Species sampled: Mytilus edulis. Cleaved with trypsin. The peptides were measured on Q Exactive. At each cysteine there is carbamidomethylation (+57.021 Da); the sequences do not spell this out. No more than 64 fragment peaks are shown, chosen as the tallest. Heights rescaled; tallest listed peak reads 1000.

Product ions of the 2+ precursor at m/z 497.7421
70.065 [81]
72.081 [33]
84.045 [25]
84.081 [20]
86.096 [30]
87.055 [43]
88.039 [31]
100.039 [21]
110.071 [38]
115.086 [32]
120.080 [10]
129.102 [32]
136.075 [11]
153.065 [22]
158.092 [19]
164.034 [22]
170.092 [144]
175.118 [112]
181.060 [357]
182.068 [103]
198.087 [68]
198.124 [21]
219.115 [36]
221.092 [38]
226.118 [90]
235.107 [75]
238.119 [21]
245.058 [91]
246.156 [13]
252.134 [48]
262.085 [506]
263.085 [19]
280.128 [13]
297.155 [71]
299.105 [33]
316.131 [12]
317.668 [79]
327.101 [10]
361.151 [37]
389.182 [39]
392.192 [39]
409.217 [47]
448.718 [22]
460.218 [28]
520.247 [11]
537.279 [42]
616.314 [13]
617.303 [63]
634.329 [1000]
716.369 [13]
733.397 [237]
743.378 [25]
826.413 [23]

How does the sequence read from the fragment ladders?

At charge 2+, a precursor m/z of 497.7421 gives a neutral mass of 993.470 Da.

Reading from the C-terminal end, the y series starts at water plus a proton (19.018):
y1 175.118: +156.100 = R
y2 246.156: +71.038 = A
y3 409.217: +163.061 = Y
y4 537.279: +128.062 = Q
y5 634.329: +97.050 = P
y6 733.397: +99.068 = V
The gap from the last y ion to the whole peptide (MH+) is 261.08, which corresponds to a gap (could be C(+57.02) + T, or M(+15.99) + N, in either order)

b ladder from the N-terminus, baseline proton = 1.007:
b2 262.085: +261.078 = a gap (could be C(+57.02) + T, or M(+15.99) + N, in either order)
b3 361.151: +99.066 = V

Result: [261.078 Da]VPQYAR, incomplete where a mass is shown.

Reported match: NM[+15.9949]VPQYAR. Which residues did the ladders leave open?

261.078: NM[+15.9949], 261.078 by calculation
The whole peptide comes to 993.470 Da, against 993.470 measured.

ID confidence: 0.99
Assigned peaks:
70.065 P immonium
72.081 V immonium
84.045 Q-NH3 immonium
87.055 a1
136.075 Y immonium
158.092 y1-NH3
175.118 y1
198.087 b2-CH4SO
198.124 int. PQ-CO
226.118 int. PQ
235.107 int. YA
245.058 b2-NH3
246.156 y2
262.085 b2
297.155 b3-CH4SO
317.668 y5++
361.151 b3
389.182 int. PQY
392.192 y3-NH3
409.217 y3
460.218 int. PQYA
520.247 y4-NH3
537.279 y4
617.303 y5-NH3
634.329 y5
716.369 y6-NH3
733.397 y6